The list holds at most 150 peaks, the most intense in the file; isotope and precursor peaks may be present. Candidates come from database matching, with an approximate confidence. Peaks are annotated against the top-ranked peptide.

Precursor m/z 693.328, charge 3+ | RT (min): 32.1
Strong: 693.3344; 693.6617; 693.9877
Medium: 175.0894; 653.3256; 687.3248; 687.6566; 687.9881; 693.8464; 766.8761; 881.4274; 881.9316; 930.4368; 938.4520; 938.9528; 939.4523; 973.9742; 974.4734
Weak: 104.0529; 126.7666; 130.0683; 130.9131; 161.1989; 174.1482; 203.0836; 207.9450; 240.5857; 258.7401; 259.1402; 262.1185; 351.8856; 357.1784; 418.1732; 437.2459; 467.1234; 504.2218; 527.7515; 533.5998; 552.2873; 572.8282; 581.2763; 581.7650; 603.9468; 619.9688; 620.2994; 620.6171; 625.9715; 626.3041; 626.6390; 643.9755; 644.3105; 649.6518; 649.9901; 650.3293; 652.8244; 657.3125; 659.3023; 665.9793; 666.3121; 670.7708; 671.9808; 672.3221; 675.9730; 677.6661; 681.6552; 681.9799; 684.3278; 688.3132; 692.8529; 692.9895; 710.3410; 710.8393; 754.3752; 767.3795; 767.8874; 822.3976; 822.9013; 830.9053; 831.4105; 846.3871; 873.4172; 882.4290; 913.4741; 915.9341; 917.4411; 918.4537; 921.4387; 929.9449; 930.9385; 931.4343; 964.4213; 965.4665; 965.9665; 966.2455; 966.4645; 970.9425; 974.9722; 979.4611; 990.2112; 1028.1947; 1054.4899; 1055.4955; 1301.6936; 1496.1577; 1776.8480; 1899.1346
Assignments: 104.0529 = immonium M, 175.0894 = a2+, 203.0836 = b2+, 259.1402 = y2-NH3+, 357.1784 = internal QLD, 418.1732 = b4+, 527.7515 = y8++, 552.2873 = y4+, 581.2763 = b10++, 625.9715 = y15+++, 626.3041 = y15+++ M+1, 626.6390 = y15+++ M+2, 649.6518 = y16+++, 649.9901 = y16+++ M+1, 650.3293 = y16+++ M+2, 652.8244 = y10++, 653.3256 = y5+, 687.3248 = parent-H2O+++, 687.6566 = parent-NH3+++, 687.9881 = parent-NH3+++ M+1, 693.3344 = parent+++, 710.3410 = y11++, 710.8393 = y11++ M+1, 754.3752 = y6+, 766.8761 = y12++, 767.3795 = y12++ M+1, 767.8874 = y12++ M+2, 822.3976 = y13-NH3++, 822.9013 = y13-NH3++ M+1, 830.9053 = y13++, 831.4105 = y13++ M+1, 881.4274 = y14++, 881.9316 = y14++ M+1, 882.4290 = y14++ M+2, 917.4411 = y7+, 929.9449 = y15-NH3++, 938.4520 = y15++, 938.9528 = y15++ M+1, 939.4523 = y15++ M+2, 965.4665 = y16-NH3++, 965.9665 = y16-NH3++ M+1, 966.4645 = y16-NH3++ M+2, 973.9742 = y16++, 974.4734 = y16++ M+1, 974.9722 = y16++ M+2, 1054.4899 = y8+, 1055.4955 = y8+ M+1
Candidate sequences:
- MANTQLDHLHYTTEFTR | almost certain
Modified residues: none | Chemical formula: C90H136N26O29S | Calculated monoisotopic mass: 2076.9687 Da | Bond coverage: 12 of 16 | Residues the ladder does not order: H8-L9, E14-R17

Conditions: Conditions of this sample: run type: standard. The method of fragmentation was HCD. No biological sample was used; the peptides were synthesised.